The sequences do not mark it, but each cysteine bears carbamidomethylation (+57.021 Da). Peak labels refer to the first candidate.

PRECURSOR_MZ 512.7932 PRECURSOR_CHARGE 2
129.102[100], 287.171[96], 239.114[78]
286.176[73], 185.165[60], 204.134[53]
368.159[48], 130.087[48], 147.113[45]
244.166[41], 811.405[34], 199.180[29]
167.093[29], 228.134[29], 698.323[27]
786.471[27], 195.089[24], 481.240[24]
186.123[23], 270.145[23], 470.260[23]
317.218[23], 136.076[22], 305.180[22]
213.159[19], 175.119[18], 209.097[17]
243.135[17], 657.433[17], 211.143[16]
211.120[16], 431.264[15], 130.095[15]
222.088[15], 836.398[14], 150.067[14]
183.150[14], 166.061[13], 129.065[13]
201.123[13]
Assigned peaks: y1 (147.113), y2 (204.134), y3 (317.218), y4 (431.264), y6 (657.433), y7 (786.471), b2 (239.114), b3 (368.159), b4 (481.240), y1-H2O (129.102), y1-NH3 (130.087), y2-H2O (186.123), a2 (211.120), int. EIIN (470.260)
Candidate sequences: {"THEIINIGK": "99%"}
Molecular formula: C45H77N13O14 | Calculated monoisotopic mass: 1023.5713 Da | Precursor mass error: +0.5 ppm | Bonds covered: 7 of 8 | Observed mass: 1023.572 Da | Cleavage: one end was not made by the enzyme

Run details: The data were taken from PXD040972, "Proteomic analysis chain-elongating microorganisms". Experimental condition: organism: Clostridium kluyveri-dominated enrichment culture; material: cell pellet; medium: mineral medium. Digestion protease: trypsin. The mass spectrometer used was Q Exactive, with HCD as the fragmentation method.